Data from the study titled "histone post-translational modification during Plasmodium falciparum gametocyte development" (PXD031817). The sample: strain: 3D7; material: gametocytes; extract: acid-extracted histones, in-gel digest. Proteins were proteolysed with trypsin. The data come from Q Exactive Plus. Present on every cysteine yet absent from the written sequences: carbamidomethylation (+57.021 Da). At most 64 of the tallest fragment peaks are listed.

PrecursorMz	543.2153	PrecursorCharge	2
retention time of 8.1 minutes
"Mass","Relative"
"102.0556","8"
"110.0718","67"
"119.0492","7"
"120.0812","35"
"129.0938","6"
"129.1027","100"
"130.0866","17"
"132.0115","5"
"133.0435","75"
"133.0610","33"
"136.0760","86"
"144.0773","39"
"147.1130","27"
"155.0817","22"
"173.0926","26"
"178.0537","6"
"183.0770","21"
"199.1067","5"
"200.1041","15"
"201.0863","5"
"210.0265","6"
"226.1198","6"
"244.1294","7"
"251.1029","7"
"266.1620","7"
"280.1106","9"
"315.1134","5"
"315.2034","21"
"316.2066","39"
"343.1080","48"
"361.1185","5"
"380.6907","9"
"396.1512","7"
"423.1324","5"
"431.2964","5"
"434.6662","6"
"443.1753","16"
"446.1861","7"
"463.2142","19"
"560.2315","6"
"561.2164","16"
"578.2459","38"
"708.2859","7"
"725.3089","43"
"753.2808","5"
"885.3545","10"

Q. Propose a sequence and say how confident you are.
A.
- EACFDKSDN | 0.99

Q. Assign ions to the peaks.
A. a1 (102.0556); immonium F (120.0812); immonium C(cam) (133.0435); y1 (133.0610); a2 (173.0926); b2-18 (183.0770); b2 (201.0863); b3-18 (343.1080); b3 (361.1185); int. CFD (423.1324); y7-17^2+ (434.6662); y7^2+ (443.1753); y4-17 (446.1861); y4 (463.2142); y5-18 (560.2315); y5-17 (561.2164); y5 (578.2459); y6-17 (708.2859); y6 (725.3089); y7 (885.3545)

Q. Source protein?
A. Translocation protein SEC62 (PF3D7_1438100, Q8IL86), residues 369 to 377.

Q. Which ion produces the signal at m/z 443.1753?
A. Peak m/z 443.1753 -> y7^2+: the last 7 residues (CFDKSDN), charge 2+.

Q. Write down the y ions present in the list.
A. y1, y4, y5, y6 and y7.

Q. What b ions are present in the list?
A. b2 and b3.